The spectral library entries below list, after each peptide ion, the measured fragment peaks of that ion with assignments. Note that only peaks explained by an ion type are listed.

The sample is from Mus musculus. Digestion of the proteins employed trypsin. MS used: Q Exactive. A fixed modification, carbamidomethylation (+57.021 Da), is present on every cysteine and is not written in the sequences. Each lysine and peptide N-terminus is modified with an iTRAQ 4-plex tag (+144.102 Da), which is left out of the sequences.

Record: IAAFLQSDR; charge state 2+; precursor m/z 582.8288
101.071 (46) "imm(Q)"
120.081 (328) "imm(F)"
145.108 (416) "intact tag"
158.092 (100) "y(1)-NH3"
175.119 (635) "y(1)"
230.198 (103) "a(1)"
258.193 (145) "b(1)"
273.119 (38) "y(2)-NH3"
290.149 (96) "y(2)"
329.231 (106) "b(2)"
360.151 (64) "y(3)-NH3"
372.272 (38) "a(3)"
377.178 (59) "y(3)"
400.267 (245) "b(3)"
403.234 (57) "internal-AAFL"
488.209 (82) "y(4)-NH3"
505.236 (74) "y(4)"
519.341 (83) "a(4)"
547.336 (193) "b(4)"
618.318 (151) "y(5)"
660.421 (55) "b(5)"
765.388 (207) "y(6)"
836.426 (276) "y(7)"
907.463 (1000) "y(8)"
Assignment confidence: 0.99

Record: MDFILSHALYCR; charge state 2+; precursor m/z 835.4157
110.071 (735) "imm(H)"
120.081 (166) "imm(F)"
133.043 (75) "imm(C(cam))"
136.076 (164) "imm(Y)"
145.108 (465) "intact tag"
158.092 (92) "y(1)-NH3"
175.119 (499) "y(1)"
209.103 (162) "internal-HA"
225.098 (175) "internal-SH"
248.155 (88) "a(1)"
276.149 (121) "b(1)"
296.135 (230) "internal-SHA"
318.123 (128) "y(2)-NH3"
322.187 (333) "internal-HAL"
324.102 (66) "internal-YC"
335.149 (106) "y(2)"
338.182 (106) "internal-LSH"
391.176 (1000) "b(2)"
409.219 (302) "internal-LSHA"
481.185 (86) "y(3)-NH3"
498.214 (141) "y(3)"
538.245 (779) "b(3)"
611.296 (149) "y(4)"
623.338 (140) "a(4)"
651.328 (354) "b(4)"
682.335 (214) "y(5)"
764.416 (88) "b(5)"
819.395 (190) "y(6)"
833.440 (115) "b(6)-H2O"
906.423 (428) "y(7)"
1019.509 (588) "y(8)"
1132.593 (213) "y(9)"
1279.660 (233) "y(10)"
1394.686 (96) "y(11)"
1395.681 (129) "y(11) iso1"
Assignment confidence: 0.99

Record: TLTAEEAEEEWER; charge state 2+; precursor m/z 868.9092
112.087 (182) "imm(R-NH3)"
145.108 (410) "intact tag"
158.092 (138) "y(1)-NH3"
159.091 (176) "imm(W)"
175.119 (1000) "y(1)"
218.162 (285) "a(1)"
246.156 (408) "b(1)"
287.132 (111) "y(2)-NH3"
442.279 (230) "b(3)-H2O"
459.168 (113) "internal-EEAE"
460.290 (122) "b(3)"
490.239 (113) "y(3)"
619.284 (152) "y(4)"
948.403 (157) "y(7)"
1277.525 (194) "y(10)"
1378.567 (132) "y(11)"
1491.657 (139) "y(12)"
Assignment confidence: 0.99

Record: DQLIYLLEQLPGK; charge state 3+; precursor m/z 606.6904
101.071 (58) "imm(Q)"
102.055 (58) "imm(E)"
136.076 (236) "imm(Y)"
145.108 (264) "intact tag"
223.148 (83) "y(3)++"
291.215 (1000) "y(1)"
348.237 (129) "y(2)"
445.289 (492) "y(3)"
501.279 (202) "b(3)"
614.363 (309) "b(4)"
777.427 (286) "b(5)"
890.510 (172) "b(6)"
Assignment confidence: 0.99

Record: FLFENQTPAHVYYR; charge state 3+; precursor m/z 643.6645
101.071 (123) "imm(Q)"
102.055 (75) "imm(E)"
110.071 (263) "imm(H)"
120.081 (230) "imm(F)"
136.076 (93) "imm(Y)"
145.108 (222) "intact tag"
158.093 (74) "y(1)-NH3"
175.119 (366) "y(1)"
209.140 (80) "internal-HV-CO"
233.165 (86) "internal-LF-CO"
237.134 (87) "internal-HV"
261.160 (60) "internal-LF"
292.178 (196) "b(1)"
306.156 (153) "internal-PAH"
338.182 (66) "y(2)"
369.190 (188) "y(5)++"
405.224 (96) "internal-PAHV"
405.262 (348) "b(2)"
453.235 (76) "y(7)++"
501.246 (244) "y(3)"
524.336 (159) "a(3)"
552.331 (393) "b(3)"
568.288 (62) "internal-PAHVY"
600.315 (308) "y(4)"
681.374 (372) "b(4)"
737.374 (262) "y(5)"
795.417 (241) "b(5)"
808.411 (192) "y(6)"
905.463 (1000) "y(7)"
923.476 (93) "b(6)"
1006.507 (164) "y(8)"
Assignment confidence: 0.99